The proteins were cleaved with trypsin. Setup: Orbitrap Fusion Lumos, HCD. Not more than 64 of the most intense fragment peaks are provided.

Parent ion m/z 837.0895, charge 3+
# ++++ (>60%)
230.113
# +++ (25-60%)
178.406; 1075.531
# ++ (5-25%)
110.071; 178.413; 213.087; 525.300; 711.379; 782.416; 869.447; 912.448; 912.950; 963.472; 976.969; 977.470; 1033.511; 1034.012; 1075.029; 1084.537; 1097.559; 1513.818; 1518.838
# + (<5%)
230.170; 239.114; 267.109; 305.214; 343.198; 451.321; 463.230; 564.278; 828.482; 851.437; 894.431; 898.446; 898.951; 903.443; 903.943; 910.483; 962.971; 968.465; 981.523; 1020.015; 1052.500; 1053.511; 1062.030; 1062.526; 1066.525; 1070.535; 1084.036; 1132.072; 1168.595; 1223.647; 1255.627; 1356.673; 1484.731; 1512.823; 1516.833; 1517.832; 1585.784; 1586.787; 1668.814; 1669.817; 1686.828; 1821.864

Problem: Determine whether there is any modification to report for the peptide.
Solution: Yes, report a TMTpro tag on the N-terminus.

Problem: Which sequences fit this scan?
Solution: (tmtpro)-GYWASLDASTQTTHELTIPN (prob. 99%)

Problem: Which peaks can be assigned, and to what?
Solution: y2 230.11, y3 343.20, b2 525.30, b3 711.38, b4 782.42, b5 869.45, b7 1097.56, b8 1168.60, b9 1255.63, b10 1356.67, b11 1484.73, b12 1585.78, b13 1686.83, b14++ 912.45, b15++ 976.97, b16++ 1033.51, b17++ 1084.04, y2-NH3 213.09, b5-H2O 851.44, b13-H2O 1668.81, b13-NH3 1669.82, b14-H2O++ 903.44, b15-NH3++ 968.47, b17-H2O++ 1075.03, b17-NH3++ 1075.53, b18-NH3++ 1132.07, internal TH 239.11, internal HE 267.11, imm H 110.07, intact tag 305.21, b14-H2O++ isotope 903.94, b14++ isotope 912.95, b15++ isotope 977.47, b16++ isotope 1034.01, b17++ isotope 1084.54, b12 isotope 1586.79

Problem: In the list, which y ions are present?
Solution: y2 and y3.